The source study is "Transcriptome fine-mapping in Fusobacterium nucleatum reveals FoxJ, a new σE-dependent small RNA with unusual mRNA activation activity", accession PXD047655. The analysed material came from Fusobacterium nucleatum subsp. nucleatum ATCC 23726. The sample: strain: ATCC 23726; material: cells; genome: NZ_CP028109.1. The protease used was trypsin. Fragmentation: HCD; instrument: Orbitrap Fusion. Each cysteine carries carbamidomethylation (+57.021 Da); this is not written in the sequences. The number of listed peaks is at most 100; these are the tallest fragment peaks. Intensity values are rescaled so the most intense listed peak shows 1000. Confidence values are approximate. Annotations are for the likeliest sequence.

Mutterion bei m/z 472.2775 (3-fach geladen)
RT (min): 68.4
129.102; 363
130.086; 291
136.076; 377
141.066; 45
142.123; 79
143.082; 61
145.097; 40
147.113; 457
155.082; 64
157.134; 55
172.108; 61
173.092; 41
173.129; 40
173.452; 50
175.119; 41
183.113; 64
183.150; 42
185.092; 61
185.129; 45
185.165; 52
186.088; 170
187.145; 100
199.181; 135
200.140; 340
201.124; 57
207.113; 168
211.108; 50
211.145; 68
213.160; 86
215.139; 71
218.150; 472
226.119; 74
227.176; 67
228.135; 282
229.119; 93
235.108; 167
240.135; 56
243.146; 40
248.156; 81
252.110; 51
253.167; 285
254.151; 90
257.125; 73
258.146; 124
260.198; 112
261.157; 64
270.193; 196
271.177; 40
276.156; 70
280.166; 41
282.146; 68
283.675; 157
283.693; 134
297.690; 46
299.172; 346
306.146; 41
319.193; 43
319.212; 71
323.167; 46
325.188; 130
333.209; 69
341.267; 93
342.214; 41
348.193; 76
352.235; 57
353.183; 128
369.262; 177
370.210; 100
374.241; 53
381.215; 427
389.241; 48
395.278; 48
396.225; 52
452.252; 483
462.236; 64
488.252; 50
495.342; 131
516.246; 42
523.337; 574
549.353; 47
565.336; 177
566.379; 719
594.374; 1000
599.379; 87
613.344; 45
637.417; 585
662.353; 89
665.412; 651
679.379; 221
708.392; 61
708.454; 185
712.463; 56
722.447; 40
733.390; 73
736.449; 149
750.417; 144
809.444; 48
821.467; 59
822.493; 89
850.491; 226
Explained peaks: y1+ +K at 147.113; y2+ +A at 218.150; y3+ +Y at 381.215; y4+ +A at 452.252; y5+ +L at 565.336; y6+ +N at 679.379; y7+ +A at 750.417; b2+ +LR at 270.193; b3+ +V at 369.262; b5+ +PG at 523.337; b6+ +A at 594.374; b6++ at 297.690; b7+ +A at 665.412; b7++ at 333.209; b8+ +A at 736.449; b9+ +N at 850.491; y1-H2O+ at 129.102; y1-NH3+ at 130.086; y2-H2O+ at 200.140; y2-NH3+ at 201.124; y6-NH3+ at 662.353; y7-NH3+ at 733.390; b2-NH3+ at 253.167; b3-NH3+ at 352.235; a3+ at 341.267; a5+ at 495.342; a6+ at 566.379; a7+ at 637.417; a8+ at 708.454; a9+ at 822.493; int(AA) at 143.082; int(PG) at 155.082; int(LA-CO) at 157.134; int(LA) at 185.129; int(AN) at 186.088; int(AY-CO) at 207.113; int(PGA) at 226.119; int(NL) at 228.135; int(AY) at 235.108; int(VPG) at 254.151; int(AAN) at 257.125; int(ANL) at 299.172; int(AYA) at 306.146; int(VPGA) at 325.188; int(LAY) at 348.193; int(AANL) at 370.210; int(NLAY) at 462.236; Imm-Y at 136.076
Peptide: LRVPGAAANLAYAK
P(correct): 99%
Molecular formula: C64H107N19O17 | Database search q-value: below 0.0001 | Taxon: Fusobacterium nucleatum